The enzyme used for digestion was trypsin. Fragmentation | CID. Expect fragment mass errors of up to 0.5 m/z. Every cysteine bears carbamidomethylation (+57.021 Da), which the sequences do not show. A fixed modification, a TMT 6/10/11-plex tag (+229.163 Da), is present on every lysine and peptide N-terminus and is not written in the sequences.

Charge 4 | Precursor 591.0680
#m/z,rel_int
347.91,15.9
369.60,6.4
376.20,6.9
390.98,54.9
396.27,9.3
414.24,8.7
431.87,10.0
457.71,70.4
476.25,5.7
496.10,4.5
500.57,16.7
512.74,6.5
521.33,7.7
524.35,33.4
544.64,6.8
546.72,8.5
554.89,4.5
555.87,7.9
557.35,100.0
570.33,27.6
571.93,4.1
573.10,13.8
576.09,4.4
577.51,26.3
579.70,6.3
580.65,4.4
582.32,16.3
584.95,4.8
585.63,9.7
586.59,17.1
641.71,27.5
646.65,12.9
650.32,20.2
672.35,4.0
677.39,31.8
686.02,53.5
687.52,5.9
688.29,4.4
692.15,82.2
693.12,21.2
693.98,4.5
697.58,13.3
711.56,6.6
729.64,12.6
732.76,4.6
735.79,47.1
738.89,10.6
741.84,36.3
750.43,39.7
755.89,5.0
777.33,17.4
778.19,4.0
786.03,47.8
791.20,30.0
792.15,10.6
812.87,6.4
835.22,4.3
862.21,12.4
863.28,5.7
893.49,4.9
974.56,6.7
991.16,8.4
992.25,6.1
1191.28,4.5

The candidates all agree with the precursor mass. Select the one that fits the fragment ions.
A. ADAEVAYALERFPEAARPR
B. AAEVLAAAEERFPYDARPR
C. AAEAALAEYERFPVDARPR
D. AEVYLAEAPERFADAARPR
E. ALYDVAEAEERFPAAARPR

The answer is E.

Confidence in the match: secure
Matched peaks:
- y9+++, 347.91
- y10+++, 390.98
- b2-H2O+ or b5++, 396.27
- b2+, 414.24
- b6++, 431.87
- y12+++, 457.71
- y9++, 521.33
- y14+++, 524.35
- y15+++, 557.35
- y5+, 570.33
- b3+ or y10-NH3++, 577.51
- y10++, 585.63
- y11++ or y17+++, 650.32
- y12++, 686.02
- b4+, 692.15
- b4+ M+1, 693.12
- b17+++, 697.58
- b11++, 738.89
- y13++, 750.43
- y14++, 786.03
- b5+, 791.20
- b5+ M+1, 792.15